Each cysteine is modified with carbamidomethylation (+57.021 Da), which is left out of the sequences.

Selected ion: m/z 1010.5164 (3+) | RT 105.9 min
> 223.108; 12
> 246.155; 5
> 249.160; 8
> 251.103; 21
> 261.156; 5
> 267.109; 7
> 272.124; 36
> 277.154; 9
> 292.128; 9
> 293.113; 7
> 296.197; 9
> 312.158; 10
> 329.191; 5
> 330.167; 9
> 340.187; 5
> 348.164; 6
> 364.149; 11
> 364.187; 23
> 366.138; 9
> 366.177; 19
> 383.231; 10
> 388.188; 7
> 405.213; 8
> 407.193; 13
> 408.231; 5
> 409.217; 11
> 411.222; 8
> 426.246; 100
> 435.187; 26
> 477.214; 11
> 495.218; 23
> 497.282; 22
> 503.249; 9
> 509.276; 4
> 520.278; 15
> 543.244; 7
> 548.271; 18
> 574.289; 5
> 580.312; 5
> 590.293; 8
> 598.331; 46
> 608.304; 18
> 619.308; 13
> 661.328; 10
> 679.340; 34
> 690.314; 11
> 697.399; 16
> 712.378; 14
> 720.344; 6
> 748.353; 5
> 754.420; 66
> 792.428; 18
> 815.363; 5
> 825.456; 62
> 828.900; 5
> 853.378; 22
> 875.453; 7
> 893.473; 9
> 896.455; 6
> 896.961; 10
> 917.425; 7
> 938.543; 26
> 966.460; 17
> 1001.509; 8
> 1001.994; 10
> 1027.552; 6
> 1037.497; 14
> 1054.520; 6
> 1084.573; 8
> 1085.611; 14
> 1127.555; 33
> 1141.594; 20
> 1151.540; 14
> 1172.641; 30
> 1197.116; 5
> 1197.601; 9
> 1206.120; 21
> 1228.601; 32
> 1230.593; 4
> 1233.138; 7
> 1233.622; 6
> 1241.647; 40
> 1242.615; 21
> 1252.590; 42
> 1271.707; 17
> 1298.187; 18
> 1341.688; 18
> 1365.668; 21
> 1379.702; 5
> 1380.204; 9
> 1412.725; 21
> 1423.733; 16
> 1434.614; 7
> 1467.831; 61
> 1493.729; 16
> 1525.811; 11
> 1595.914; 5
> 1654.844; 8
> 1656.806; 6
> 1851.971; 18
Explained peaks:
| m/z | ion |
|---|---|
| 329.191 | y(3) +PGR |
| 426.246 | y(4) +P |
| 497.282 | y(5) +A |
| 598.331 | y(6) +T |
| 697.399 | y(7) +V |
| 754.420 | y(8) +G |
| 825.456 | y(9) +A |
| 938.543 | y(10) +I |
| 1085.611 | y(11) +F |
| 1172.641 | y(12) +S |
| 1271.707 | y(13) +V |
| 1467.831 | y(15) +PV |
| 1595.914 | y(16) +K |
| 1027.552 | y(21)^2+ |
| 1084.573 | y(22)^2+ +N |
| 1141.594 | y(23)^2+ +N |
| 1206.120 | y(24)^2+ +E |
| 1241.647 | y(25)^2+ +A |
| 1298.187 | y(26)^2+ +L |
| 1379.702 | y(27)^2+ +Y |
| 272.124 | b(3) +AAE |
| 435.187 | b(4) +Y |
| 548.271 | b(5) +L |
| 619.308 | b(6) +A |
| 748.353 | b(7) +E |
| 1434.614 | b(14) |
| 409.217 | y(4)-NH3 |
| 1197.116 | y(24)-H2O^2+ |
| 1197.601 | y(24)-NH3^2+ |
| 1037.497 | b(20)-H2O^2+ |
| 407.193 | a(4) |
| 520.278 | a(5) |
| 249.160 | int. YL-CO |
| 277.154 | int. YL |
| 293.113 | int. EY |
| 296.197 | int. PVV |
| 364.149 | int. AEY |
| 383.231 | int. PVVS |
| 1380.204 | y(27)^2+ 13C |
Candidate sequences: {"AAEYLAENNTGDNAKPVVSFIAGVTAPPGR": "99%"}
Formula: C133H209N37O44; Error: +0.6 ppm; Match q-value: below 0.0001; From protein: Succinate--CoA ligase [ADP/GDP-forming] subunit alpha, mitochondrial (NEMVEDRAFT_v1g246109, A7SLY9); Precursor neutral mass: 3028.527 Da; Order not fixed by the main ion series: A1-E3, T10-A14, P16-V17, P28-R30

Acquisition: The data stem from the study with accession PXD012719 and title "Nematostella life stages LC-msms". Sampled organism(s): Nematostella vectensis. The peptides come from proteins digested with trypsin. Instrument and fragmentation method: Q Exactive, HCD.